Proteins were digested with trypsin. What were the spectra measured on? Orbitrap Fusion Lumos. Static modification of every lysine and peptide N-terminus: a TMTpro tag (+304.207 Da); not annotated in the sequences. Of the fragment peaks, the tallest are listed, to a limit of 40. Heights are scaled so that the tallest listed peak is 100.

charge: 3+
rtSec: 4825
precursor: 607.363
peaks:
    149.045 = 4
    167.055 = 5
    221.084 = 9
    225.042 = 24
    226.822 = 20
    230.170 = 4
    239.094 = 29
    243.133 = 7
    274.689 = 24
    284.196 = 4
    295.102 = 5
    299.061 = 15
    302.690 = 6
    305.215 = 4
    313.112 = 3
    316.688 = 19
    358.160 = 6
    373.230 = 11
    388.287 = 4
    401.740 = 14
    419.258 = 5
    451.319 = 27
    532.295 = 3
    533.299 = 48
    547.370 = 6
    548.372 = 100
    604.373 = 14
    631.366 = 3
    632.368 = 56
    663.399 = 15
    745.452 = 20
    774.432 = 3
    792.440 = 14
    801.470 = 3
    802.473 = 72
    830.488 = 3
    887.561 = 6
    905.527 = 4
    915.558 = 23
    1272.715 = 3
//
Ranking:
  NNVIGLLEDPK, probability 99%
PTMs: only the fixed ones | Formula: C69[13C]14H140N16[15N]4O24 | Calculated mass: 1819.0700 Da | Backbone bonds with an ion: 10 of 10 | Measured neutral mass: 1819.067 Da
Fragment assignments: 243.133 internal LE | 274.689 y2(2+) | 284.196 internal IGL | 305.215 tag ion | 358.160 internal LED | 419.258 b1 | 451.319 y1 | 533.299 b2 | 548.372 y2 | 604.373 a3 | 632.368 b3 | 663.399 y3 | 745.452 b4 | 774.432 y4-H2O | 792.440 y4 | 802.473 b5 | 887.561 a6 | 905.527 y5 | 915.558 b6 | 1272.715 b9